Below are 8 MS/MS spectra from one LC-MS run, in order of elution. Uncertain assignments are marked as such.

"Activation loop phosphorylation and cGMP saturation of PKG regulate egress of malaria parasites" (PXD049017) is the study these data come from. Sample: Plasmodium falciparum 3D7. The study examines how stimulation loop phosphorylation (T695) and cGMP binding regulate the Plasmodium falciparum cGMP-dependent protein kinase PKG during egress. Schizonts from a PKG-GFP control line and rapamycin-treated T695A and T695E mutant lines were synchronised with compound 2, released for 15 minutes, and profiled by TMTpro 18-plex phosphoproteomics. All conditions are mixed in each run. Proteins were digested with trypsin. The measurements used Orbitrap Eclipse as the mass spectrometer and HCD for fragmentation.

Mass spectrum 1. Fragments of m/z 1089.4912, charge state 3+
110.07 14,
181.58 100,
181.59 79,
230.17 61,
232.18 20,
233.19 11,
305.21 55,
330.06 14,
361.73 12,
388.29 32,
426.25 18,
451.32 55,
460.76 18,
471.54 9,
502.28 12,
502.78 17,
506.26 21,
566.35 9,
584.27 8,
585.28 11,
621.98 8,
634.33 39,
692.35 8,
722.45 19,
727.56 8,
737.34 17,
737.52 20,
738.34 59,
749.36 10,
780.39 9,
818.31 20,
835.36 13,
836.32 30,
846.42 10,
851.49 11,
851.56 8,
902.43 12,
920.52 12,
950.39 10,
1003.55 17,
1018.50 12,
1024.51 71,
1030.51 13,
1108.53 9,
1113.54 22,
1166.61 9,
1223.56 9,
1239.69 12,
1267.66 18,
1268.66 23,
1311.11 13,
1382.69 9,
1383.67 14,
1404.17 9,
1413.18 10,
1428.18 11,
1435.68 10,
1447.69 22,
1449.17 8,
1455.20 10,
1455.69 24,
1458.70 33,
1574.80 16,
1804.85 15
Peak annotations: [(305.21, "cleaved tag"), (361.73, "y3 2+"), (426.25, "y4 2+"), (451.32, "y1"), (460.76, "y5-H3PO4 2+"), (566.35, "y2"), (722.45, "y3"), (737.52, "b1"), (851.49, "y4"), (851.56, "b2"), (902.43, "b10 2+"), (920.52, "y5-H3PO4")]
Assignment: (+304.21)-K(+304.21)NEEEGYDDDTYT(+79.97)S(+79.97)ERDK(+304.21)
Posterior probability: 0.65
Runners-up: (+304.21)-K(+304.21)NEEEGYDDDT(+79.97)YTS(+79.97)ERDK(+304.21), 0.20
The site of the modification is ambiguous.

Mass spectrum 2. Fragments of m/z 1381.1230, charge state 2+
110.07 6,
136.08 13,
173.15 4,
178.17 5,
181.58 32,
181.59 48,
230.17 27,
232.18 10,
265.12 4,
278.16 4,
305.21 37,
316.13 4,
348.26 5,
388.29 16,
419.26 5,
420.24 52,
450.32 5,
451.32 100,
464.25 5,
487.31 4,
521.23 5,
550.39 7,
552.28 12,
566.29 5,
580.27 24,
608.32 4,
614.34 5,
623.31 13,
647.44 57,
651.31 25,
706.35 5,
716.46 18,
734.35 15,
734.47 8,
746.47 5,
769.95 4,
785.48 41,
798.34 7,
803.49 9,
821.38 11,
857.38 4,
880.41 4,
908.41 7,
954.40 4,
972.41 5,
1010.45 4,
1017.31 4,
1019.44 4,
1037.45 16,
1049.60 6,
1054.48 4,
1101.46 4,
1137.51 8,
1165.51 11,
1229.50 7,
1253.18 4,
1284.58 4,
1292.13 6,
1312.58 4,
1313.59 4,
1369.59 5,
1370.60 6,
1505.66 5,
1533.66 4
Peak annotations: [(136.08, "Y immonium"), (265.12, "internal YT"), (305.21, "cleaved tag"), (420.24, "b1"), (451.32, "y1"), (550.39, "y2"), (552.28, "a2"), (580.27, "b2"), (623.31, "a3"), (647.44, "y3"), (651.31, "b3"), (716.46, "y4-H3PO4"), (734.35, "b4-CH4SO"), (798.34, "b4"), (803.49, "y5-H3PO4"), (821.38, "b5-CH4SO"), (908.41, "b6-CH4SO"), (954.40, "b6-H2O"), (972.41, "b6"), (1037.45, "b7-CH4SO"), (1101.46, "b7"), (1165.51, "b8-CH4SO"), (1229.50, "b8"), (1312.58, "b9-CH4SO"), (1313.59, "b9-CH4SO 13C"), (1369.59, "b10-CH4SO"), (1370.60, "b10-CH4SO 13C")]
Assignment: (+304.21)-DC(+57.02)AM(+15.99)SSEQFGYTYSS(+79.97)PVK(+304.21)
Posterior probability: 0.50
Runners-up: (+304.21)-DC(+57.02)AM(+15.99)SSEQFGYTYS(+79.97)SPVK(+304.21), 0.40
The site of the modification is ambiguous.

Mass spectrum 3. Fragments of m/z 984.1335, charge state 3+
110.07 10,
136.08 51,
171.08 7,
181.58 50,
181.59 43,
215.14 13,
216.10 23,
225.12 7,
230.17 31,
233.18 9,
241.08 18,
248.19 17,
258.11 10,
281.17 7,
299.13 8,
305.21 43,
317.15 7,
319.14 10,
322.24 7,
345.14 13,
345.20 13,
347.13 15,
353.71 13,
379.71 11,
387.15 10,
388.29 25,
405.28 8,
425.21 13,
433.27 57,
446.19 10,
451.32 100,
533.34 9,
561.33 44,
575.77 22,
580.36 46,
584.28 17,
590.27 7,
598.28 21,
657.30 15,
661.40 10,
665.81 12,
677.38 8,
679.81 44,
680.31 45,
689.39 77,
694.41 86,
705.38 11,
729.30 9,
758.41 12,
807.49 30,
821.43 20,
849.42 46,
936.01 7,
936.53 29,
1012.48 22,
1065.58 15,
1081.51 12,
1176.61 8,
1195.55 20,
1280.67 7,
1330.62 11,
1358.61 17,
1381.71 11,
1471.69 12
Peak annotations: [(136.08, "Y immonium"), (215.14, "internal IT"), (216.10, "internal SQ"), (258.11, "internal QE"), (299.13, "internal TSQ-H2O"), (305.21, "cleaved tag"), (317.15, "internal TSQ"), (345.14, "internal SQE"), (387.15, "internal QEE"), (405.28, "a1"), (433.27, "b1"), (446.19, "internal TSQE"), (451.32, "y1"), (533.34, "a2"), (561.33, "b2"), (580.36, "y2"), (661.40, "a3"), (677.38, "y3-NH3"), (689.39, "b3"), (694.41, "y3"), (807.49, "y4"), (821.43, "a4"), (849.42, "b4"), (936.53, "y5"), (1012.48, "b5"), (1065.58, "y6"), (1081.51, "b6-H3PO4"), (1176.61, "y7-NH3"), (1280.67, "y8"), (1358.61, "b8-H3PO4"), (1381.71, "y9"), (1471.69, "b9-H3PO4")]
Assignment: (+304.21)-QQQC(+57.02)YS(+79.97)NYITSQEEINEK(+304.21)
Posterior probability: 0.99

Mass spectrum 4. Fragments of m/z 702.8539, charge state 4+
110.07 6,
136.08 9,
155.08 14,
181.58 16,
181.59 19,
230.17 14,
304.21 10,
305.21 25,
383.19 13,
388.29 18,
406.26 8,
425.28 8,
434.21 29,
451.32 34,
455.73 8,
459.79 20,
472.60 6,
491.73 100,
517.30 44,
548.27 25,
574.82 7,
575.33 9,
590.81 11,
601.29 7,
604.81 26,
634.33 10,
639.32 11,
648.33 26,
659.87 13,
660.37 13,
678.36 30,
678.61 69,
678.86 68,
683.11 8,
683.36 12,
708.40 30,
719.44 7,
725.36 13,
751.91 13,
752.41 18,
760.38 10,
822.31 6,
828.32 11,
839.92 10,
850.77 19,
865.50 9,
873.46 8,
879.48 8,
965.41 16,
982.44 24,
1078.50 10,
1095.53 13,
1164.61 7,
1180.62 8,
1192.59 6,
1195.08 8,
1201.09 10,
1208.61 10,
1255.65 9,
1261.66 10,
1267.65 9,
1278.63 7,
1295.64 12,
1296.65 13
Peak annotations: [(155.08, "internal PG"), (304.21, "y2 2+"), (305.21, "cleaved tag"), (383.19, "internal PGID"), (425.28, "y4 2+"), (434.21, "b4 2+"), (451.32, "y1"), (459.79, "y5-H3PO4 2+"), (491.73, "b5 2+"), (517.30, "y6-H3PO4 2+"), (548.27, "b6 2+"), (574.82, "y7-H3PO4 2+"), (575.33, "b2-NH3"), (604.81, "b7 2+"), (639.32, "b8-H2O 2+"), (648.33, "b8 2+"), (659.87, "y9-H3PO4 2+"), (660.37, "y9-H3PO4 2+ 13C"), (678.36, "parent-H3PO4 4+"), (678.61, "parent-H3PO4 4+ 13C"), (678.86, "parent-H3PO4 4+ 13C2"), (708.40, "y10-H3PO4 2+"), (719.44, "y3-NH3"), (725.36, "b10 2+"), (751.91, "y11-H3PO4 2+"), (752.41, "y11-H3PO4 2+ 13C"), (965.41, "b5-NH3"), (982.44, "b5"), (1078.50, "b6-NH3"), (1095.53, "b6"), (1180.62, "a7"), (1208.61, "b7"), (1267.65, "a8"), (1295.64, "b8"), (1296.65, "b8 13C")]
Assignment: (+304.21)-RMC(+57.02)DDLLSPGIDDS(+79.97)IERK(+304.21)
Posterior probability: 0.99

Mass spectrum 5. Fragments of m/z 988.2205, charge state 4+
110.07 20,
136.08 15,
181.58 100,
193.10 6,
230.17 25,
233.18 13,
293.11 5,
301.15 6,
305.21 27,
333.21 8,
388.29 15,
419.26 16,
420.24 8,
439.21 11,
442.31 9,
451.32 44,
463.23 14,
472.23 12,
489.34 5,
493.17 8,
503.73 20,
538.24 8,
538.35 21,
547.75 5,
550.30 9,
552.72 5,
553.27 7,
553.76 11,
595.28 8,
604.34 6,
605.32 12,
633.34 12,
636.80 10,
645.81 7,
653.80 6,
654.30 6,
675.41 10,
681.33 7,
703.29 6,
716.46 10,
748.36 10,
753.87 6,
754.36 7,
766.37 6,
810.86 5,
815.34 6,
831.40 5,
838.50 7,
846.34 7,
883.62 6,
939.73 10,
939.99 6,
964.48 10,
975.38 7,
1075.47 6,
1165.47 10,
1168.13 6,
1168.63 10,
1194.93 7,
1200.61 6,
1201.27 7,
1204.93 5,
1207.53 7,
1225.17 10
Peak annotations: [(305.21, "cleaved tag"), (419.26, "b1"), (442.31, "y2 2+"), (451.32, "y1"), (550.30, "b2"), (633.34, "b3-H3PO4"), (748.36, "b4-H3PO4"), (846.34, "b4"), (883.62, "y2"), (975.38, "b5"), (1168.13, "y13-H3PO4 2+"), (1168.63, "y13-H3PO4 2+ 13C"), (1207.53, "b8-H3PO4")]
Assignment: (+304.21)-NMT(+79.97)DEESNVISMSEGK(+304.21)DS(+79.97)NDDK(+304.21)K(+304.21)
Posterior probability: 0.30
Runners-up: (+304.21)-NMT(+79.97)DEESNVISMS(+79.97)EGK(+304.21)DSNDDK(+304.21)K(+304.21), 0.30; (+304.21)-NMT(+79.97)DEESNVIS(+79.97)MSEGK(+304.21)DSNDDK(+304.21)K(+304.21), 0.25
The site of the modification is ambiguous.

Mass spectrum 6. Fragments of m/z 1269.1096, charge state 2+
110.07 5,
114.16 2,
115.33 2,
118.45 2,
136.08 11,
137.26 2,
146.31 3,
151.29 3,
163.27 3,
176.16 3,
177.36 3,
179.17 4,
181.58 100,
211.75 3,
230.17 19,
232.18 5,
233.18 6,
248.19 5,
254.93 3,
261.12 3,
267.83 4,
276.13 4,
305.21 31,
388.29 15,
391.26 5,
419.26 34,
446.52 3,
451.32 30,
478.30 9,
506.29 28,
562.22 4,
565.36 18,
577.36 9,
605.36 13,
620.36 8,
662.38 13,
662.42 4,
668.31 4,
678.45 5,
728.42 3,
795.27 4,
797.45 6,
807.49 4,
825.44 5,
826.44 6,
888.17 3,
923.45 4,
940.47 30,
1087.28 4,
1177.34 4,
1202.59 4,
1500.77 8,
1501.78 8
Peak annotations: [(136.08, "Y immonium"), (261.12, "internal PY"), (305.21, "cleaved tag"), (391.26, "a1"), (419.26, "b1"), (451.32, "y1"), (478.30, "a2"), (506.29, "b2"), (565.36, "y2"), (577.36, "a3"), (605.36, "b3"), (662.38, "b4"), (678.45, "y3"), (797.45, "a5"), (807.49, "y4"), (825.44, "b5"), (923.45, "b6-NH3"), (940.47, "b6")]
Assignment: (+304.21)-NSVGYDPYAS(+79.97)YEEINK(+304.21)
Posterior probability: 0.60
Runners-up: (+304.21)-NSVGYDPY(+79.97)ASYEEINK(+304.21), 0.25; (+304.21)-NSVGYDPYASY(+79.97)EEINK(+304.21), 0.15
The site of the modification is ambiguous.

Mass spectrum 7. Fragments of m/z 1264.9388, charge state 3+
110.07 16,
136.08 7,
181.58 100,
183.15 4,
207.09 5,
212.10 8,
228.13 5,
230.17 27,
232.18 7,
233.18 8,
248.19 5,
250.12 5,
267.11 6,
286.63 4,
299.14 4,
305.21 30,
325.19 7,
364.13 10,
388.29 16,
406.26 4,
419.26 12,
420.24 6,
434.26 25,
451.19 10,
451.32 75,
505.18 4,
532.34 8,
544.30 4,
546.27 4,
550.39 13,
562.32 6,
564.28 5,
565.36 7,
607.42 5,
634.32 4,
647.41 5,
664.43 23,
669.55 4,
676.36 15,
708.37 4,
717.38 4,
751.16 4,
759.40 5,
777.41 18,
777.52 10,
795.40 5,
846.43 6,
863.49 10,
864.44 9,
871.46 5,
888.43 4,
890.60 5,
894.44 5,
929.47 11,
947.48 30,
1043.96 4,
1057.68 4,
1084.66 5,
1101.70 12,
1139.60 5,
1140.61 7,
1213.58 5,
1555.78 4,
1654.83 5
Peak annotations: [(110.07, "H immonium"), (212.10, "internal PN"), (228.13, "internal NL"), (267.11, "internal HE"), (305.21, "cleaved tag"), (325.19, "internal PNL"), (406.26, "a1"), (434.26, "b1"), (451.19, "internal PSHE"), (451.32, "y1"), (550.39, "y2"), (562.32, "b2"), (564.28, "internal PSHEI"), (647.41, "y3-NH3"), (664.43, "y3"), (676.36, "b3"), (759.40, "b4-H2O"), (777.41, "b4"), (777.52, "y4"), (846.43, "b5-H2O"), (864.44, "b5"), (890.60, "y5"), (947.48, "b6-H3PO4"), (1084.66, "y7-NH3"), (1101.70, "y7")]
Assignment: (+304.21)-EQNTST(+79.97)PLPSHEIQTESM(+15.99)NS(+79.97)PNLLNVK(+304.21)
Posterior probability: 0.45
Runners-up: (+304.21)-EQNTST(+79.97)PLPSHEIQTES(+79.97)M(+15.99)NSPNLLNVK(+304.21), 0.10; (+304.21)-EQNTST(+79.97)PLPS(+79.97)HEIQTESM(+15.99)NSPNLLNVK(+304.21), 0.10; (+304.21)-EQNTST(+79.97)PLPSHEIQT(+79.97)ESM(+15.99)NSPNLLNVK(+304.21), 0.05
The site of the modification is ambiguous.

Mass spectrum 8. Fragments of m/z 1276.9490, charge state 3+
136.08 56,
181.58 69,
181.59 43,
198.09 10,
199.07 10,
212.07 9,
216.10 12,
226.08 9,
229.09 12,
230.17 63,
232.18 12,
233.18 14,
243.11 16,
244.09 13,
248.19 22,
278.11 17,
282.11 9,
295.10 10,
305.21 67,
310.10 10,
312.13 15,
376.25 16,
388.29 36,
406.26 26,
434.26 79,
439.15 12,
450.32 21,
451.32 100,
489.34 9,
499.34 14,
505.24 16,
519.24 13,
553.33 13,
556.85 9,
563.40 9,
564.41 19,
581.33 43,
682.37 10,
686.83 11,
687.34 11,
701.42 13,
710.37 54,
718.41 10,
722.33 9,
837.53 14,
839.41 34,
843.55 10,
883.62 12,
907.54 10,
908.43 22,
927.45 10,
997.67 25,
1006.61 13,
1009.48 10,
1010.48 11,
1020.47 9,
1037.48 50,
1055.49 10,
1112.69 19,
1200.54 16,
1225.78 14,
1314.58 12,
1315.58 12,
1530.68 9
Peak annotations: [(136.08, "Y immonium"), (198.09, "internal QS-H2O"), (216.10, "internal QS"), (226.08, "internal NE-H2O"), (243.11, "internal NQ"), (244.09, "internal NE"), (278.11, "internal YN"), (305.21, "cleaved tag"), (406.26, "a1"), (434.26, "b1"), (451.32, "y1"), (499.34, "y3 2+"), (553.33, "a2"), (556.85, "y4 2+"), (581.33, "b2"), (682.37, "a3"), (710.37, "b3"), (839.41, "b4"), (883.62, "y2"), (908.43, "b5-H3PO4"), (997.67, "y3"), (1037.48, "b6-H3PO4"), (1112.69, "y4"), (1200.54, "b7-H3PO4"), (1225.78, "y5"), (1314.58, "b8-H3PO4"), (1315.58, "b8-H3PO4 13C")]
Assignment: (+304.21)-EFEES(+79.97)EYNQSIYNENDDIIDNK(+304.21)K(+304.21)
Posterior probability: 0.90
Runners-up: (+304.21)-EFEESEYNQS(+79.97)IYNENDDIIDNK(+304.21)K(+304.21), 0.05
The site of the modification is ambiguous.